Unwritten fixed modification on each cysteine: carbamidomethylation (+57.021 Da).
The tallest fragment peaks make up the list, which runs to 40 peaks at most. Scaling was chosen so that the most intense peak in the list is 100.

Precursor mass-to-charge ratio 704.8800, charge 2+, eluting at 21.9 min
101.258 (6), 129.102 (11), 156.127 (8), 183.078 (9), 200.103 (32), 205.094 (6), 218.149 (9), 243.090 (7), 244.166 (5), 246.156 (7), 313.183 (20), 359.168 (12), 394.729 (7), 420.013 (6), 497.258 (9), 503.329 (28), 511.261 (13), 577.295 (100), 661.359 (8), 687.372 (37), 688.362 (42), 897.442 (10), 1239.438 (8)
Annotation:
218.15	y2 +AK
897.44	y9
200.10	b2 +AQ
313.18	b3 +L
511.26	b10^2
129.10	y1-18
183.08	b2-17
Best match: AQLAKAEDGHAVAK
Est. probability: 90%
PTMs: none
Elemental formula: C60H101N19O20
Precursor error: -1.1 ppm
Explained intensity: 26%
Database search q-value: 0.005
Order not fixed by the main ion series: A1-Q2, A4-K5, A6-H10, A11-V12, A13-K14

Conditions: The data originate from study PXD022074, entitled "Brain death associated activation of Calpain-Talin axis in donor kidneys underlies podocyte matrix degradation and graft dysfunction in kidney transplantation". Sample source (organism): Homo sapiens. Recorded for this sample: run type: fraction series; material: kidney cortex biopsy, pooled; fraction: gel slice 11. Protein cleavage by trypsin. Data were collected on Q Exactive HF.